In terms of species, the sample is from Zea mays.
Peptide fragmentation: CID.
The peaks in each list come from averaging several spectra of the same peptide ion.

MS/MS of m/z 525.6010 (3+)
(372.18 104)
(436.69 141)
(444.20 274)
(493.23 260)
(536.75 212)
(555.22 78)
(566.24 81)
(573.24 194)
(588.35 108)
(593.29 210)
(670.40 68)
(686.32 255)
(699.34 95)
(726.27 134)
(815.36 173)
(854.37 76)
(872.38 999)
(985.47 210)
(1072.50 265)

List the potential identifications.
EFLLSLGELEHC[Carbamidomethyl]K
Match probability: 99%

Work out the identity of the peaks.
[(444.20, "y3"), (573.24, "y4"), (686.32, "y5"), (815.36, "y6"), (872.38, "y7"), (436.69, "y7 2+"), (985.47, "y8"), (493.23, "y8 2+"), (1072.50, "y9"), (536.75, "y9 2+"), (593.29, "y10 2+"), (555.22, "y4-H2O"), (854.37, "y7-H2O"), (372.18, "b3-H2O")]

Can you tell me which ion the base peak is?
That peak, m/z 872.38, is y7: the last 7 residues (GELEHCK), charge 1+.

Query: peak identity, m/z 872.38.
The ion y7 accounts for m/z 872.38: the last 7 residues (GELEHCK), charge 1+.